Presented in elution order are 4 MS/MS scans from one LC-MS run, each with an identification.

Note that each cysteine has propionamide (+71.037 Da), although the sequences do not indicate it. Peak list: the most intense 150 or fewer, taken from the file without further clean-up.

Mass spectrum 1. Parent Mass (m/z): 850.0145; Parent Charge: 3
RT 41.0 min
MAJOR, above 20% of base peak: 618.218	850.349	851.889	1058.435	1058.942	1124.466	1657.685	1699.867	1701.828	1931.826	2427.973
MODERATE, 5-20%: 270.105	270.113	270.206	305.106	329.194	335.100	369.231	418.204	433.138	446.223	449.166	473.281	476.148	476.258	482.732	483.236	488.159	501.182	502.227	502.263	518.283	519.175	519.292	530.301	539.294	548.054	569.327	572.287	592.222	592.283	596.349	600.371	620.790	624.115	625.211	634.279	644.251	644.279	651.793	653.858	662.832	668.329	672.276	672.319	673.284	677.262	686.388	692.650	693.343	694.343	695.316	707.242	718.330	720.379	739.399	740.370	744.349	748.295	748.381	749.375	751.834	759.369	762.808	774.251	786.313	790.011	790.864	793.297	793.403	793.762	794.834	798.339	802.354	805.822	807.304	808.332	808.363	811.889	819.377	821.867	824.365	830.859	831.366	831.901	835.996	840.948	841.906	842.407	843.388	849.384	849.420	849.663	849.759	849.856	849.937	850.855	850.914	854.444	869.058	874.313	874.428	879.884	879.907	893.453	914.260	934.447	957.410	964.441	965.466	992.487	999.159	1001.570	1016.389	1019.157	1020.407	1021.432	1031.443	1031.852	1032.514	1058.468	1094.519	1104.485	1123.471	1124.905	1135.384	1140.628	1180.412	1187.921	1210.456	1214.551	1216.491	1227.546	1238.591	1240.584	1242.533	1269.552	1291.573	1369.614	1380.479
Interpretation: CEEGQCVCDEGFAGVDCSEKR
Probability correct: 90%
Matched intensity: 17% | Observed mass: 2547.022 Da
Fragment assignments: 1058.942 y18++ M+1, 1058.435 y18++, 618.218 b5, 1657.685 y14, 964.441 y8, 519.292 y4, 433.138 b3, 693.343 y5, 1180.412 b9, 1021.432 y17-NH3++, 774.251 b6-H2O, 482.732 y8++, 808.363 y6, 694.343 y5 M+1, 502.263 y4-NH3, 874.313 b7-NH3, 957.410 y16-NH3++

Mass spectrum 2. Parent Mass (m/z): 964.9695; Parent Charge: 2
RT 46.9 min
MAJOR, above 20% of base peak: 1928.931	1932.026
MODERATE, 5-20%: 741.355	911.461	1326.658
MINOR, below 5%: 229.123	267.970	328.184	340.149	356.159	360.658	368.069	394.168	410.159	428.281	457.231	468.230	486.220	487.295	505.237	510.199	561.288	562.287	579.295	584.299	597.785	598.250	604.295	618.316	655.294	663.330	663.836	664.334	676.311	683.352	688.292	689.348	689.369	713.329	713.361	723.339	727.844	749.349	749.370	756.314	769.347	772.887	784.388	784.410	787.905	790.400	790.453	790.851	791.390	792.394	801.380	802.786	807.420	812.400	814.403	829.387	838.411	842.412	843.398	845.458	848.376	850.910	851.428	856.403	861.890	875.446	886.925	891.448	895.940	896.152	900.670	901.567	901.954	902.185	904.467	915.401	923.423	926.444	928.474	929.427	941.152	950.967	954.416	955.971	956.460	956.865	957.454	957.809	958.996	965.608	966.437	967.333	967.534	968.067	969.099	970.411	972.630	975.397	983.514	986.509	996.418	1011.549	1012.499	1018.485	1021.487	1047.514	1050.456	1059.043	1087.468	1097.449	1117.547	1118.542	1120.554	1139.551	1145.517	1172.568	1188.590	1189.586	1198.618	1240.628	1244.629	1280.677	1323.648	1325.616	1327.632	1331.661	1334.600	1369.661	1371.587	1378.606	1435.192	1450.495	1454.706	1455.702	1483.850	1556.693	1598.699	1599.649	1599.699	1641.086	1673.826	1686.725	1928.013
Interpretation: VEVFEHAVNNTAGDDLAK
Probability correct: 90%
Matched intensity: 55% | Observed mass: 1927.924 Da
Fragment assignments: 1928.931 precursor, 911.461 b8, 741.355 b6, 812.400 b7, 1118.542 y11 M+1, 1117.547 y11, 713.361 a6, 956.460 precursor-NH3++, 850.910 y16++, 955.971 precursor-H2O++, 676.311 b13-NH3++, 727.844 y14++, 604.295 b5, 1018.485 y10, 1188.590 y12, 856.403 b16++, 1454.706 y14, 842.412 y16-NH3++, 723.339 b6-H2O, 801.380 y15++, 790.400 y8, 790.851 b15-H2O++, 1455.702 y14 M+1, 561.288 y5, 328.184 b3, 689.348 y7, 663.330 y13++, 1139.551 b10, 618.316 y6, 1189.586 y12 M+1, 1325.616 y13, 1598.699 b15

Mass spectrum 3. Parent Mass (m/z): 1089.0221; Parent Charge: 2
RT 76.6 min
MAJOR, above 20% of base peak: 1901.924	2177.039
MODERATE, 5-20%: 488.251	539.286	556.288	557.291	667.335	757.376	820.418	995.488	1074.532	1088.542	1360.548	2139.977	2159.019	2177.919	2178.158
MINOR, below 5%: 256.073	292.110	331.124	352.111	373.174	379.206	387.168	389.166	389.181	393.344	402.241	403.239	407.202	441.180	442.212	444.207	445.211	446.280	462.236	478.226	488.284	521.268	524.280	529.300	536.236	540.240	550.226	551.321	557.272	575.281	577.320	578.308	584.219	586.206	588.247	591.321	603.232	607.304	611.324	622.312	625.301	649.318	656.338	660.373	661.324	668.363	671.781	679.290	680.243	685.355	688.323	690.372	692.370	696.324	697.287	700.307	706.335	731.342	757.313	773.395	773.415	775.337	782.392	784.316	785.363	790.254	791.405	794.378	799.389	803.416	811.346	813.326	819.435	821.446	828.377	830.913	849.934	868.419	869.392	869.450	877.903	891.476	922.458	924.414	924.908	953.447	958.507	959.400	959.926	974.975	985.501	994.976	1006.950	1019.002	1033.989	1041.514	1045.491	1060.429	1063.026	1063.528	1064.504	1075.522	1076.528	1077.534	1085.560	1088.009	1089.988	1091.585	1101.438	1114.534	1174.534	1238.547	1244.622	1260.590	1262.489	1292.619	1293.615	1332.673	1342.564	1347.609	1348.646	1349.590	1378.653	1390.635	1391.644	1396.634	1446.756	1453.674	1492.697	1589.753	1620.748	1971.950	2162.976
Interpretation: TSSPAIQNSVEDELEMATVR
Probability correct: 99%
Matched intensity: 34% | Observed mass: 2176.030 Da
Fragment assignments: 2177.039 precursor, 1901.924 y17, 667.335 b7-H2O, 539.286 b6-H2O, 444.207 b5, 685.355 b7, 1620.748 y14, 446.280 y4, 1971.950 y18-NH3, 445.211 b5 M+1, 819.435 y7, 1045.491 y9-H2O, 1174.534 y10-H2O, 994.976 y18++, 1492.697 y13, 985.501 b10, 869.392 b9-NH3, 1378.653 y12, 373.174 b4, 577.320 y5, 799.389 b8, 1453.674 b14-H2O, 1114.534 b11, 868.419 b9-H2O

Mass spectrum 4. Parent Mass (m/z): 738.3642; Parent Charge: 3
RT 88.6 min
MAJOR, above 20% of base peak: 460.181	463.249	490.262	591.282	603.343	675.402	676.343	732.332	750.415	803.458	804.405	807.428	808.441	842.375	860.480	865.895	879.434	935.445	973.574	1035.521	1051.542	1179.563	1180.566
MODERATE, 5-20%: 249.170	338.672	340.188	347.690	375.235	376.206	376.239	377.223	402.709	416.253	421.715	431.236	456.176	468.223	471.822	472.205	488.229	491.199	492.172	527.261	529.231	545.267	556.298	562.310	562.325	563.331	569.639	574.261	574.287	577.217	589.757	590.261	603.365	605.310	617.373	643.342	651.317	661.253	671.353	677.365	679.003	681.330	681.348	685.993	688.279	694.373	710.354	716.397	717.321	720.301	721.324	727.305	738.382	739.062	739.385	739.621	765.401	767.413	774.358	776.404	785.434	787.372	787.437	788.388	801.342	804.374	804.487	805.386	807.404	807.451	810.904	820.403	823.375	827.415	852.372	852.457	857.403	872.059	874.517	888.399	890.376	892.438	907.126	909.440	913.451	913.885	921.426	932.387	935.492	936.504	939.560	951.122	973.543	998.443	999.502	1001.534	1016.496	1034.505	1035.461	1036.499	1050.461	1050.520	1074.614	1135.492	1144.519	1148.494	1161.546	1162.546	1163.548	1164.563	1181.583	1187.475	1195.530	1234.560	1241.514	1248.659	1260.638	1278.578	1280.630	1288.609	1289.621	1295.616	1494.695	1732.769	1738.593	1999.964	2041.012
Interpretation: NDTFLGSTECTLGQIVSQTK
Probability correct: 90%
Matched intensity: 15% | Observed mass: 2212.071 Da
Fragment assignments: 860.480 y8, 803.458 y7, 675.402 y6, 973.574 y9, 463.249 y4, 460.181 b4-H2O, 591.282 b5, 1248.659 y11, 1074.614 y10, 562.325 y5, 717.321 b7-H2O

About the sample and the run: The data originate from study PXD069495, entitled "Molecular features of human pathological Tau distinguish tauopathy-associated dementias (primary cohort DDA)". Species sampled: Homo sapiens. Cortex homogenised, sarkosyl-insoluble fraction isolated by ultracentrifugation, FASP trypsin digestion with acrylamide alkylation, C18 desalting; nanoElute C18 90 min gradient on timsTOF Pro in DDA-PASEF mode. Peptides were produced with trypsin as the protease. Which instrument? timsTOF Pro.